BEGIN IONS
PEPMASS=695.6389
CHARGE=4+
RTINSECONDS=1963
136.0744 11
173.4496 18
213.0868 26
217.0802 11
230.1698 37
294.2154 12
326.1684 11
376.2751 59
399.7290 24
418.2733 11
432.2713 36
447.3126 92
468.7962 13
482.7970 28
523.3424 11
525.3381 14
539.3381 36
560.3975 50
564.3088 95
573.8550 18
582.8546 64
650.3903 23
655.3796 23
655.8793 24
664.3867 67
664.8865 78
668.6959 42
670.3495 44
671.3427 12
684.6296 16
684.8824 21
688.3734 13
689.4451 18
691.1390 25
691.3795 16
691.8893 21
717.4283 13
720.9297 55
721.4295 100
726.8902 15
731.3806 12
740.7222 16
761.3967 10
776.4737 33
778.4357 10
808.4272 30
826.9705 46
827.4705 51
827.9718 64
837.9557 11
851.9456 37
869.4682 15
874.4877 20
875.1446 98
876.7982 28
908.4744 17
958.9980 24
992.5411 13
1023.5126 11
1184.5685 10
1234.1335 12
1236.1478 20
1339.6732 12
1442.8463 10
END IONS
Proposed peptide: [+229.1629]-K[+229.1629]FETLSYLPDLTDSELAK[+229.1629] plus a sodium ion in place of a proton (+21.982 Da), site not determined
ID confidence: strong
Other possibilities: none found
Observed mass: 2778.526 Da
Assignments:
ion	m/z
immonium Y	136.0744
internal PD	213.0868
internal SE	217.0802
cleaved tag	230.1698
b1++	294.2154
internal LPD	326.1684
y1	376.2751
b3++	432.2713
y2	447.3126
b4++	482.7970
b5++	539.3381
y3	560.3975
y8++	564.3088
b6-H2O++	573.8550
b6++	582.8546
b7-H2O++	655.3796
b7-NH3++	655.8793
b7++	664.3867
b7++ isotope	664.8865
y10++	670.3495
y4	689.4451
parent-H2O++++	691.1390
parent-NH3++++	691.3795
b8++	720.9297
y11++	726.8902
y5	776.4737
y12++	808.4272
b10++	826.9705
b10++ isotope	827.4705
b10++ 2nd isotope	827.9718
y13++	851.9456
y14++	908.4744
y15++	958.9980
y16++	1023.5126
y10	1339.6732

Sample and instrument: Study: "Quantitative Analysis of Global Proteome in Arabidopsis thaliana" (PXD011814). The sample was prepared from Arabidopsis thaliana. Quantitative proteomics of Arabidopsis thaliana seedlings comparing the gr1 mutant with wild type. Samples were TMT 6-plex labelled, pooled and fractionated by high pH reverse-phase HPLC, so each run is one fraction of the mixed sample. Sample conditions: material: seedling. The enzyme used for digestion was trypsin. The instrument in this experiment was Q Exactive; ions were fragmented by HCD.